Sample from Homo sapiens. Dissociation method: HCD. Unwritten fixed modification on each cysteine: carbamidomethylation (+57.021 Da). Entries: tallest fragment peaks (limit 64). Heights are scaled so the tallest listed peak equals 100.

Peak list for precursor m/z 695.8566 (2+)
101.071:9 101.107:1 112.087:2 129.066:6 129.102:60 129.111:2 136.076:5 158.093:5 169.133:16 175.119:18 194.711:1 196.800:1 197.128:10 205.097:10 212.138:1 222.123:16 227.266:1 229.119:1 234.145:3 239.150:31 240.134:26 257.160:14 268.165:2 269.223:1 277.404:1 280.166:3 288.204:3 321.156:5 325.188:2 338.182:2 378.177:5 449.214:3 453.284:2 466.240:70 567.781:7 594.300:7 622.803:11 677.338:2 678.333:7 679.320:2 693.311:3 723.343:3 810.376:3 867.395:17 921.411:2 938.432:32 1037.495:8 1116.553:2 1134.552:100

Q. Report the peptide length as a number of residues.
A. Residues: 13.

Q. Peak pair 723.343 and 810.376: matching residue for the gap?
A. The separation is 87.033, consistent with serine (S) at residue mass 87.032.

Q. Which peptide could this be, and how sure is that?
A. KQPVAGSEGAQYR
P(correct): 99%
Alternatives: n/a

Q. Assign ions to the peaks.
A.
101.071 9 Imm-Q
101.107 1 a1
112.087 2 Imm-R-NH3
129.066 6 AG internal
129.102 60 n/a
129.111 2 n/a
136.076 5 Imm-Y
158.093 5 y1-NH3
169.133 16 PV-CO internal
175.119 18 y1
194.711 1 n/a
196.800 1 n/a
197.128 10 PV internal
205.097 10 n/a
212.138 1 n/a
222.123 16 n/a
227.266 1 n/a
229.119 1 n/a
234.145 3 n/a
239.150 31 b2-H2O
240.134 26 b2-NH3
257.160 14 b2
268.165 2 PVA internal
269.223 1 n/a
277.404 1 n/a
280.166 3 n/a
288.204 3 n/a
321.156 5 y2-NH3
325.188 2 QPV internal
338.182 2 y2
378.177 5 n/a
449.214 3 y3-NH3
453.284 2 b4
466.240 70 y3
567.781 7 y11++
594.300 7 y5
622.803 11 y12-H2O++
677.338 2 n/a
678.333 7 n/a
679.320 2 n/a
693.311 3 n/a
723.343 3 y6
810.376 3 y7
867.395 17 y8
921.411 2 y9-NH3
938.432 32 y9
1037.495 8 y10
1116.553 2 y11-H2O
1134.552 100 y11

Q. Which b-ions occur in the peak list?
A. b2 and b4.